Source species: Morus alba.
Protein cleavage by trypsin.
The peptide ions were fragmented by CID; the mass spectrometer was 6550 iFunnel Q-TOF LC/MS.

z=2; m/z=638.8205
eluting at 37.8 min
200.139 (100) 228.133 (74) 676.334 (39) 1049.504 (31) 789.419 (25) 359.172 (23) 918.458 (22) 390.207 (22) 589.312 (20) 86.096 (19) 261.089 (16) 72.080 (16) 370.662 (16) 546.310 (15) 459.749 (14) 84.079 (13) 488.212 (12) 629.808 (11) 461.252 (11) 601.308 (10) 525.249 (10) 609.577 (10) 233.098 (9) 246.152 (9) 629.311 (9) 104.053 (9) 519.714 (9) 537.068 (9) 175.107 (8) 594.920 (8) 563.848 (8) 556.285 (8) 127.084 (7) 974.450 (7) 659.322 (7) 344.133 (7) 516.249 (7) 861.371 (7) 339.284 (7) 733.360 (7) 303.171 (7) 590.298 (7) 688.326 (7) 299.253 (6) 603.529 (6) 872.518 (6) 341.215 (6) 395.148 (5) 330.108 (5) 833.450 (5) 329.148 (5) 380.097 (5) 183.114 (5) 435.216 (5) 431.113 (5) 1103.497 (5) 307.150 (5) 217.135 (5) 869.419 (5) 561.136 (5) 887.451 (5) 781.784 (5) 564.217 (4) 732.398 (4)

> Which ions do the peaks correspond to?
86.096: imm. L/I
104.053: imm. M
200.139: a2
228.133: b2
246.152: y2
261.089: int. ME
303.171: y3
359.172: b3
390.207: y4
461.252: y5
488.212: b4
516.249: y10-H2O(2+)
525.249: y10(2+)
589.312: y6
601.308: b5
629.808: precursor-H2O(2+)
659.322: y7-NH3
676.334: y7
688.326: b6
789.419: y8
869.419: b8-H2O
918.458: y9
974.450: b9
1049.504: y10

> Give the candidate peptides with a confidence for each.
NIMEISQASGAR
Assignment confidence: 99%

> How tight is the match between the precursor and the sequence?
The expected m/z is 638.8193, making the error +1.8 ppm.

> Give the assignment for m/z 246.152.
m/z 246.152 is identified as y2, representing the last 2 residues (AR), charge 1+.